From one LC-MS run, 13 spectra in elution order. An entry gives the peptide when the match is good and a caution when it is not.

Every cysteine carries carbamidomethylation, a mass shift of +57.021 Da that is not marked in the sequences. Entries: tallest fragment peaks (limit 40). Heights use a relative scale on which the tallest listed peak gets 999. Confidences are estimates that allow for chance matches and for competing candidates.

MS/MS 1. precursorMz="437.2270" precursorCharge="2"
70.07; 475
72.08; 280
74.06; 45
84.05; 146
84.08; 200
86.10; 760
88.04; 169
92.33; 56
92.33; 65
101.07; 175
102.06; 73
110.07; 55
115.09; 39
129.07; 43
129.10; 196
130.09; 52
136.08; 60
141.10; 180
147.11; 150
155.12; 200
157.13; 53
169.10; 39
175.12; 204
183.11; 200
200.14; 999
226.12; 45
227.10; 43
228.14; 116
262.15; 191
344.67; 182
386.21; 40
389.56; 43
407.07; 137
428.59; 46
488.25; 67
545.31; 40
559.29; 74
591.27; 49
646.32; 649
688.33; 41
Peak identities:
  175.12 y1 +R
  262.15 y2 +S
  488.25 y4 +PE
  559.29 y5 +A
  646.32 y6 +S
  228.14 b2 +NI
  386.21 b4 +SA
  200.14 a2
  141.10 internal AP-CO
  169.10 internal AP
  227.10 internal PE
  70.07 immonium P
  84.05 immonium E-H2O
  86.10 immonium L/I
  102.06 immonium E
Shortlist:
- NISAPESR | 99%
Modified residues: none; Calculated monoisotopic mass: 872.4352 Da; Mass error: +4.9 ppm; Matched intensity: 61%; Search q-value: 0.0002

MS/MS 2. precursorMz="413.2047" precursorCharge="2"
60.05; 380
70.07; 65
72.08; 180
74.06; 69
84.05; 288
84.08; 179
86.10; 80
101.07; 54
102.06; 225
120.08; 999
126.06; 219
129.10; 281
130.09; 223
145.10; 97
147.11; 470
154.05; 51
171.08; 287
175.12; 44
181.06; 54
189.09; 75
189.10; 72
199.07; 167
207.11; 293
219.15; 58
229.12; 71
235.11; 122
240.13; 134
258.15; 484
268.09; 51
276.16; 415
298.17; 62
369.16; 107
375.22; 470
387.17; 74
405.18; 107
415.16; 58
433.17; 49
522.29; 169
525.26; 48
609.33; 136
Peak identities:
  147.11 y1 +K
  276.16 y2 +E
  375.22 y3 +V
  522.29 y4 +F
  609.33 y5 +S
  129.10 y1-H2O
  130.09 y1-NH3
  258.15 y2-H2O
  199.07 b2-H2O
  433.17 b4-H2O
  102.06 a1
  189.09 a2
  207.11 internal SF-CO
  229.12 internal VE
  235.11 internal SF
  60.05 immonium S
  72.08 immonium V
  84.05 immonium E-H2O
  84.08 immonium K-NH3
  120.08 immonium F
Shortlist:
- ESSFVEK | 99%
Modified residues: none; Calculated monoisotopic mass: 824.3916 Da; Mass error: +3.9 ppm; Matched intensity: 76%; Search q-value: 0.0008

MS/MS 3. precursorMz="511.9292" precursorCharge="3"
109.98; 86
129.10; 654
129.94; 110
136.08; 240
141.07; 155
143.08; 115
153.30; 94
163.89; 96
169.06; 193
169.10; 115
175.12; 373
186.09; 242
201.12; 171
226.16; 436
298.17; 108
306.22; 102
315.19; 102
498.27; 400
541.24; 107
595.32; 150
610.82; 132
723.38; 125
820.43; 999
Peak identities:
  175.12 y1 +R
  498.27 y4 +PPE
  595.32 y5 +P
  298.17 y5²⁺
  723.38 y7 +AG
  820.43 y8 +P
  186.09 b2 +AN
  169.06 b2-NH3
  169.10 internal PA
  226.16 internal PK
Shortlist:
- ANESSPKPAGPPPER | 90%
Modified residues: none; Calculated monoisotopic mass: 1532.7583 Da; Mass error: +4.9 ppm; Matched intensity: 59%; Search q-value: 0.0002

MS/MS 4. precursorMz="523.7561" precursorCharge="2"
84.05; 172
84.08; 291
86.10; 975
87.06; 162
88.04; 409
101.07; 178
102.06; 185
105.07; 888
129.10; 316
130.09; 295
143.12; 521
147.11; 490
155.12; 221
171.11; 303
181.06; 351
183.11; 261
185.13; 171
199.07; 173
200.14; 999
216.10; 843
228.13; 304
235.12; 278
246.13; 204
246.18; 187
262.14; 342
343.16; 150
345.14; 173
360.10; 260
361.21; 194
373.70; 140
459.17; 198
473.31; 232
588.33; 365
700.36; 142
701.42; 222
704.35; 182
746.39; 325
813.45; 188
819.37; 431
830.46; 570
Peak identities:
  147.11 y1 +K
  262.14 y2 +D
  361.21 y3 +V
  704.35 y6 +EDV
  819.37 y7 +D
  228.13 b2 +NL
  343.16 b3 +D
  129.10 y1-H2O
  130.09 y1-NH3
  87.06 a1
  200.14 a2
  360.10 internal DED
  459.17 internal DEDV
  84.05 immonium E-H2O
  84.08 immonium K-NH3
  86.10 immonium L/I
  88.04 immonium D
  102.06 immonium E
Shortlist:
- NLDEDVVDK | 99%
Modified residues: none; Calculated monoisotopic mass: 1045.4928 Da; Mass error: +4.7 ppm; Matched intensity: 48%; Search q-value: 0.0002
Probably co-isolated: SQELDVQVK (2+, m/z 523.28): b2 216.10, y2 246.18, b3 345.14, y4 473.31, y5 588.33, y6 701.42, y7 830.46

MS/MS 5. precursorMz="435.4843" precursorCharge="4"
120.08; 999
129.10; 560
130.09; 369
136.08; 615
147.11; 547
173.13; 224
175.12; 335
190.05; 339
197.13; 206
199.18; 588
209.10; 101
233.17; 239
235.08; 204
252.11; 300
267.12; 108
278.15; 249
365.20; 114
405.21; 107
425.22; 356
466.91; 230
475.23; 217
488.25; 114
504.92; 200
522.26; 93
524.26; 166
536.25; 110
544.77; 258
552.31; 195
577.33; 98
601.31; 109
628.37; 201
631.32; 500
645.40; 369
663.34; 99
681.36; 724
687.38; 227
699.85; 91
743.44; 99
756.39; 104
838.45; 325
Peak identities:
  147.11 y1 +K
  278.15 y2 +M
  425.22 y3 +F
  838.45 y8
  631.32 y13²⁺
  699.85 y14²⁺ +H
  466.91 y14³⁺
  504.92 y15³⁺ +N
  601.31 b13²⁺
  129.10 y1-H2O
  130.09 y1-NH3
  199.18 a2
  209.10 internal HA
  252.11 internal NH
  365.20 internal INH
  405.21 internal SGIF
  120.08 immonium F
Shortlist:
- IINHAAGSHGVSGIFMK | 99%
Modified residues: none; Calculated monoisotopic mass: 1737.8985 Da; Mass error: +5.5 ppm; Matched intensity: 52%; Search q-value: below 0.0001

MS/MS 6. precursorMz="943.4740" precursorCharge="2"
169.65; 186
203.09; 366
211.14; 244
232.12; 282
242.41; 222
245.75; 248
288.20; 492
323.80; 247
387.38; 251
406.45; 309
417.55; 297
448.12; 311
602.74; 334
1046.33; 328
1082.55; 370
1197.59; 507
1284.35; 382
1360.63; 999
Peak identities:
  288.20 y2 +LR
  1082.55 y10
  1197.59 y11 +D
  1360.63 y12 +Y
  203.09 b2 +AM
  211.14 internal LP
Shortlist:
- AMLPLYDTGSGTIYDLR | 90%
Modified residues: none; Calculated monoisotopic mass: 1884.9292 Da; Mass error: +2.3 ppm; Matched intensity: 47%; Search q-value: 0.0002

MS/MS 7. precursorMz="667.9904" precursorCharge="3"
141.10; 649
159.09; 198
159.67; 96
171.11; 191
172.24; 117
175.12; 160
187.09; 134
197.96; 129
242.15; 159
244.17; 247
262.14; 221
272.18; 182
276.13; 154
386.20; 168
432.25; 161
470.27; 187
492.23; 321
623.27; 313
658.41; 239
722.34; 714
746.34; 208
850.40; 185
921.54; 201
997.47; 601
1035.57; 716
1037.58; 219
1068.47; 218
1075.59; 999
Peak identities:
  262.14 y2 +DK
  492.23 y4 +TE
  623.27 y5 +M
  722.34 y6 +V
  850.40 y7 +Q
  997.47 y8 +F
  171.11 b2 +VA
  187.09 y3-H2O²⁺
  746.34 b7-H2O
  242.15 internal VAA
Shortlist:
- VAEDYVSVAAFQVMTEDK | 90%
Modified residues: none; Calculated monoisotopic mass: 2000.9401 Da; Mass error: +4.6 ppm; Matched intensity: 38%; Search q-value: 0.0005

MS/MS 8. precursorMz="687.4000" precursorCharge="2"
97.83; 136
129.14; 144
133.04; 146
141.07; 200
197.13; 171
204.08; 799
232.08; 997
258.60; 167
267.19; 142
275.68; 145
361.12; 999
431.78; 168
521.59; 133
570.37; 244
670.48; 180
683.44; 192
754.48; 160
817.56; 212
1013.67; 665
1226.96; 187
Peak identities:
  670.48 y6
  817.56 y7 +F
  1013.67 y9 +PV
  232.08 b2 +CA
  361.12 b3 +E
  133.04 a1
  204.08 a2
  197.13 internal PV
  570.37 internal PVFLL
Shortlist:
- CAEPVFLLLAIK | 90%
Modified residues: only the fixed ones; Calculated monoisotopic mass: 1372.7788 Da; Mass error: +4.8 ppm; Matched intensity: 71%; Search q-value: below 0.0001

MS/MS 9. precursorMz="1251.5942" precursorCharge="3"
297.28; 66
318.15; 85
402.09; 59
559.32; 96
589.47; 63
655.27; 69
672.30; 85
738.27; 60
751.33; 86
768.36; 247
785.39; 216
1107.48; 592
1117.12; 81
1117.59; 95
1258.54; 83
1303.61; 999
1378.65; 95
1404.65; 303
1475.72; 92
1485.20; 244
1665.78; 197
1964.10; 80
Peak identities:
  1107.48 y9
  1303.61 y11 +PV
  1404.65 y12 +T
  672.30 b6
  785.39 b7 +L
  655.27 b6-NH3
  768.36 b7-NH3
  318.15 internal PGY
  559.32 internal PGYLK
Shortlist:
- NSNENLLPGYLKPETMVMMWTPVPNTEMSWDK | 60%

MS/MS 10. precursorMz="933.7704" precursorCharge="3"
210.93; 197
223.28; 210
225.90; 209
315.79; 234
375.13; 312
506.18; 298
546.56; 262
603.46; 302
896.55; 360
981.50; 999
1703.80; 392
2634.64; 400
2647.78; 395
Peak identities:
  981.50 y9
  375.13 b3 +DMQ
  506.18 b4 +M
Shortlist:
- DMQMVDLQTGTPWESVTFTALGTDR | 60%

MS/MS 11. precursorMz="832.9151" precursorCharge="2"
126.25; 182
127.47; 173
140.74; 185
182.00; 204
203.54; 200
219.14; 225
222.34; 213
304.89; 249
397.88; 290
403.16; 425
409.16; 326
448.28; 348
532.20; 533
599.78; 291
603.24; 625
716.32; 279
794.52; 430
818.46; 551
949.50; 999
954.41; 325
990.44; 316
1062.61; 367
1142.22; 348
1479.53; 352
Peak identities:
  448.28 y4
  818.46 y7 +QLE
  949.50 y8 +M
  403.16 b3 +[Gln->pyro-Glu]-QYQ
  532.20 b4 +E
  603.24 b5 +A
  716.32 b6 +L
Shortlist:
- [Gln->pyro-Glu]-QYQEALMQLESTLK | 90%
Modified residues: cyclisation to pyroglutamate on the N-terminus; Calculated monoisotopic mass: 1663.8127 Da; Mass error: +1.8 ppm; Matched intensity: 45%; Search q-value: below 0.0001

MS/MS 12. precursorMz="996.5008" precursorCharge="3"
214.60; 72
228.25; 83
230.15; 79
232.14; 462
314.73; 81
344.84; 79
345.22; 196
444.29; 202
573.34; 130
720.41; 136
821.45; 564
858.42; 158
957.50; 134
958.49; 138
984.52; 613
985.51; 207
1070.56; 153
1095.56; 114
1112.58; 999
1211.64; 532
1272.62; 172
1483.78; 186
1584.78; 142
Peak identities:
  232.14 y2 +GR
  345.22 y3 +I
  444.29 y4 +V
  573.34 y5 +E
  720.41 y6 +F
  821.45 y7 +T
  984.52 y8 +Y
  1112.58 y9 +Q
  1211.64 y10 +V
  1483.78 y13 +GNT
  1584.78 y14 +T
  858.42 b8
  957.50 b9 +V
  1070.56 b10 +L
  1272.62 b12 +SD
  1095.56 y9-NH3
  230.15 internal TK
  958.49 b9+i
Shortlist:
- DSTKPISEVLSDMTGNTVQYTFEVIGR | 99%
Modified residues: none; Calculated monoisotopic mass: 2986.4594 Da; Mass error: +7.1 ppm; Matched intensity: 91%; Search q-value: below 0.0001

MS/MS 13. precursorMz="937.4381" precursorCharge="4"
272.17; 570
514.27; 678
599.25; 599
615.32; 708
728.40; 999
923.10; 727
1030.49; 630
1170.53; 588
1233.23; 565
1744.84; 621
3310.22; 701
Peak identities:
  272.17 y2 +PR
  514.27 y4 +NQ
  615.32 y5 +T
  728.40 y6 +L
  599.25 b6
Shortlist:
- GTPPDMPVFTEQMQVQEEQIDSVMDWLTNQPR | 60%

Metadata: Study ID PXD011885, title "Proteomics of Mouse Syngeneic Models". The analysed material came from Mus musculus. Recorded for this sample: strain: RENCA; tumor type: renal cancer; extract: membrane-enriched fraction. Proteins were subjected to digestion with trypsin. Acquired on Q Exactive with HCD.